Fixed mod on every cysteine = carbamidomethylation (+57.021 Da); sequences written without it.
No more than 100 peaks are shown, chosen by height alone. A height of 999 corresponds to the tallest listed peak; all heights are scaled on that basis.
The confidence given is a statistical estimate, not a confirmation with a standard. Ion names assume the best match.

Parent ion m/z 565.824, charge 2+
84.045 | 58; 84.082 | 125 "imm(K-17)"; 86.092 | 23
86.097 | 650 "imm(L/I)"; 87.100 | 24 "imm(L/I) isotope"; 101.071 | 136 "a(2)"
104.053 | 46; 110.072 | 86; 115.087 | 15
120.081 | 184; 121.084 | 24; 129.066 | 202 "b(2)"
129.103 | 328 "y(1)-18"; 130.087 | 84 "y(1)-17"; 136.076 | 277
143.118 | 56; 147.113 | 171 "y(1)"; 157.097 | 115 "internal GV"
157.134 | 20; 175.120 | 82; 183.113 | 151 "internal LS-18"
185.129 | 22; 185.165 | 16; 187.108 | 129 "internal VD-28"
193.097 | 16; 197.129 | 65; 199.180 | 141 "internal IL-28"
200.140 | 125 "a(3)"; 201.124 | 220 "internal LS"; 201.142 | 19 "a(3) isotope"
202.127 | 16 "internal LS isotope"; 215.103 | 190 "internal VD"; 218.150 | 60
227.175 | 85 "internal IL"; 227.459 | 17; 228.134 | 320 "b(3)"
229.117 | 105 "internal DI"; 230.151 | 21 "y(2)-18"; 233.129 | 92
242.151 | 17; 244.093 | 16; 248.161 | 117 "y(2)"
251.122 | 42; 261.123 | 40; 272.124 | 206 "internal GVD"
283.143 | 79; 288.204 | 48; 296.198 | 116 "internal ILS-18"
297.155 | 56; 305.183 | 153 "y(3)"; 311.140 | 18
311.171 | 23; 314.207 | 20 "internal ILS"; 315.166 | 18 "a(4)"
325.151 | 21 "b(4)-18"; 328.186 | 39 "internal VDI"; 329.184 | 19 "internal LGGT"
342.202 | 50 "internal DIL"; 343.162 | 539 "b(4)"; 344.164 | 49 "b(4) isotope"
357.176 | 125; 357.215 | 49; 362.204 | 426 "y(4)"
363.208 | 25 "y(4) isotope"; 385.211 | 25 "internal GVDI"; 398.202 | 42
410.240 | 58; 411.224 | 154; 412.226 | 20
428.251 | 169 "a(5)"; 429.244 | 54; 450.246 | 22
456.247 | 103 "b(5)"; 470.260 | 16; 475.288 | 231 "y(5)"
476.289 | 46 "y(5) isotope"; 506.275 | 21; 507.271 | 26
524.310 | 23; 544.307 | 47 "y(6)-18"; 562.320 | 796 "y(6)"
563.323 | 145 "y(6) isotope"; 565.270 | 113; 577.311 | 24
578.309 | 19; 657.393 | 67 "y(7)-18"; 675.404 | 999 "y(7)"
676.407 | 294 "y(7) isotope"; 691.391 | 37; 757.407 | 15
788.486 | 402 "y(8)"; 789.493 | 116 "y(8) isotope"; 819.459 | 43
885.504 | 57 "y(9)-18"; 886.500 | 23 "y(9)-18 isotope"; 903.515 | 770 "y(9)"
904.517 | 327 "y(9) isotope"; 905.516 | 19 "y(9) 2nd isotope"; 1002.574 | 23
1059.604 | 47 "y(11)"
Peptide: AGVDILSLGGTK (99%)
Molecular formula: C49H87N13O17
Matched intensity: 81%
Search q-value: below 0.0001
Protein: L-threonine aldolase (Pden_3664, A1B887)
Observed mass: 1129.633 Da

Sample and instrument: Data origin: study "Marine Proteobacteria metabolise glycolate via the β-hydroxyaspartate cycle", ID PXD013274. The biological material was derived from Paracoccus denitrificans PD1222. Experimental condition: strain: PD1222; material: cells; time: mid-exponential phase; extract: SDS lysate, tryptic peptides (SP3). The peptides result from digestion with trypsin. Instrument of acquisition: Q Exactive.